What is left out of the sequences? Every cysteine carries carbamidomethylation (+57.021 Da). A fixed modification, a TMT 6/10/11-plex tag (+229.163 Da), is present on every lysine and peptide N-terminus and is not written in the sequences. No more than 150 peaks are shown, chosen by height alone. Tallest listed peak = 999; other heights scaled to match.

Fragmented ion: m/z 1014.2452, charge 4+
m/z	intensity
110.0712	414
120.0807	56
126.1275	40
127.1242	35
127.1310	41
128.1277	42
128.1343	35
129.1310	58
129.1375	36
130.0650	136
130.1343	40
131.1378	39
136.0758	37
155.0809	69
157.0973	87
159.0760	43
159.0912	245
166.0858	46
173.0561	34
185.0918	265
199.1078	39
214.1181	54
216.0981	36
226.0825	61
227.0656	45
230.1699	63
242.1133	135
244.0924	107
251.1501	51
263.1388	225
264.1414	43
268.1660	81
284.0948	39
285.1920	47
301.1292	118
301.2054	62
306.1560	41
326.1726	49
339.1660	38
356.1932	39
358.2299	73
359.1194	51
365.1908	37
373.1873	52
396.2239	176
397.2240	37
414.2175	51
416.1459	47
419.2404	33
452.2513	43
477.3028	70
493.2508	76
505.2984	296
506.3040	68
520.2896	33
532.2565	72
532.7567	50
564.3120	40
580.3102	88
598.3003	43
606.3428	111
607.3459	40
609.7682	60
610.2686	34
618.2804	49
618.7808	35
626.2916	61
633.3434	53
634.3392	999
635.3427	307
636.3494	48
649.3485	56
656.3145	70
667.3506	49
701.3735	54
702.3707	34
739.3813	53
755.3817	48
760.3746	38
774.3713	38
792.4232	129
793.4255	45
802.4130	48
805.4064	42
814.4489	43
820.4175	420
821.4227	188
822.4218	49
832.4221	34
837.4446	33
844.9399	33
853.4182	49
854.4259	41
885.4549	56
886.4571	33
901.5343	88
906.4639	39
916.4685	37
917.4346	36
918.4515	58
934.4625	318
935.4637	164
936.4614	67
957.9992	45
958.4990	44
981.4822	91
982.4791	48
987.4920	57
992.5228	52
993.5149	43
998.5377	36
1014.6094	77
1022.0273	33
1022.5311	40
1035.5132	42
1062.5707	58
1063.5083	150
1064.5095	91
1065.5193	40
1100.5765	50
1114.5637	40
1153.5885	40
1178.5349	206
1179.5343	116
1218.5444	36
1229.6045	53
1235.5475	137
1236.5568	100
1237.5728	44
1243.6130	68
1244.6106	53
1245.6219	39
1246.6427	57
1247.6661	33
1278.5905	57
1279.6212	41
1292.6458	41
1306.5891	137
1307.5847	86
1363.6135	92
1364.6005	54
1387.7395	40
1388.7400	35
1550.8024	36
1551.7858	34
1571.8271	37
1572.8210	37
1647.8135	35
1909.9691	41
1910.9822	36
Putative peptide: AGFEWNEDGAGTTPSPGLQPAHLTFPLDYHLNQPF
Match confidence: 99%
Modified residues: only the fixed ones | Monoisotopic mass: 4052.9536 Da | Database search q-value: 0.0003 | From protein: Pigment epithelium-derived factor (SERPINF1, P36955) | Location: 360-394 | Species: Homo sapiens | Peptide ends: one end was not made by the enzyme
Assignments:
y(1)	166.09
y(2)	263.14
y(6)	755.38
y(7)	918.45
y(10)	1243.61
y(16)	1909.97
b(1)	301.21
b(2)	358.23
b(3)	505.30
b(4)	634.34
b(5)	820.42
b(6)	934.46
b(7)	1063.51
b(8)	1178.53
b(9)	1235.55
b(10)	1306.59
b(11)	1363.61
y(3)-H2O	373.19
b(5)-H2O	802.41
b(6)-NH3	917.43
b(9)-NH3	1218.54
a(3)	477.30
a(4)	606.34
a(5)	792.42
a(6)	906.46
a(7)	1035.51
a(10)	1278.59
internal PG	155.08
internal PS-CO	157.10
internal GT	159.08
internal DG	173.06
internal PS	185.09
internal TP	199.11
internal NE-CO	216.10
internal NE-H2O	226.08
internal SPG	242.11
internal NE	244.09
internal HL	251.15
internal PGL	268.17
internal WN	301.13
internal PAH	306.16
internal PLD	326.17
internal PSPG	339.17
internal LNQ	356.19
internal NED	359.12
internal HLN	365.19
internal PGLQ	396.22
internal PAHL	419.24
internal PSPGL	452.25
internal HLNQ	493.25
internal PAHLT	520.29
internal PGLQPA	564.31
internal PSPGLQ	580.31
internal PLDYH	626.29
internal PLDYHL	739.38
imm(H)	110.07
imm(F)	120.08
imm(Y)	136.08
imm(W)	159.09
intact tag	230.17
tag reporter	126.13
tag reporter	127.12
tag reporter	127.13
tag reporter	128.13
tag reporter	128.13
tag reporter	129.13
tag reporter	129.14
tag reporter	130.13
tag reporter	131.14
y(2) iso1	264.14
internal PGLQ iso1	397.22
b(3) iso1	506.30
a(4) iso1	607.35
b(4) iso1	635.34
b(4) iso2	636.35
a(5) iso1	793.43
b(5) iso1	821.42
b(5) iso2	822.42
b(6) iso1	935.46
b(6) iso2	936.46
b(7) iso1	1064.51
b(7) iso2	1065.52
b(8) iso1	1179.53
b(9) iso1	1236.56
y(10) iso1	1244.61
y(10) iso2	1245.62
b(10) iso1	1307.58
y(16) iso1	1910.98

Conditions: This one is from Homo sapiens. Experimental condition: material: vitreous humor. The proteins had been digested by trypsin. Fragmentation: HCD; instrument: Orbitrap Exploris 480.